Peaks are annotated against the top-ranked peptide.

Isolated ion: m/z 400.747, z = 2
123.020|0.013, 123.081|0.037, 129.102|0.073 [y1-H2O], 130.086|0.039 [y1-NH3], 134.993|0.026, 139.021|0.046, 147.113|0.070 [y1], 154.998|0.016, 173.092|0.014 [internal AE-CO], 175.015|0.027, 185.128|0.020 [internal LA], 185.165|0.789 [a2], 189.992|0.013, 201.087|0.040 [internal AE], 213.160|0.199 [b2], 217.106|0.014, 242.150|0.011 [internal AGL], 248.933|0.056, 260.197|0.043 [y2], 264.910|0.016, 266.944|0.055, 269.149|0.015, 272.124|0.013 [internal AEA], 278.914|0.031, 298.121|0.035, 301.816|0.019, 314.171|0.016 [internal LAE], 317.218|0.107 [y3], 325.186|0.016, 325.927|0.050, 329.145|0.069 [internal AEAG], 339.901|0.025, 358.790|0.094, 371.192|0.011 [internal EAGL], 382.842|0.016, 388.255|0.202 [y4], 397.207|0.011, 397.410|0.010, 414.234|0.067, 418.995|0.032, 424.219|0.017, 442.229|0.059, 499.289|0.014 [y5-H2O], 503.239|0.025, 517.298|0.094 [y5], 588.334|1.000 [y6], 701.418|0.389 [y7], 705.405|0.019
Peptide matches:
#1 VLAEAGLK - 0.99
Elemental formula: C36H65N9O11
Calculated mass: 799.4804 Da
Matched intensity: 79%
Bond coverage: 7 of 7
From protein: UPF0045 protein sll0230 (sll0230, P72699)
Protein positions: 48-55
Precursor neutral mass: 799.479 Da

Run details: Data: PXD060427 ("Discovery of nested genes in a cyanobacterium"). Organism: Synechocystis sp. PCC 6803. Experimental condition: strain: PCC 6803 wild type; material: cells; genotype: wild type carrying rhamnose-inducible FLAG-tagged protein plasmid; medium: CD medium, high-density cultivation; time: 24 h after rhamnose induction; extract: anti-FLAG co-immunoprecipitation eluate. The peptides result from digestion with trypsin. Which instrument? Q Exactive HF. These are deconvoluted peaks, so an ion of higher charge, the precursor included, can appear at its 1+ m/z.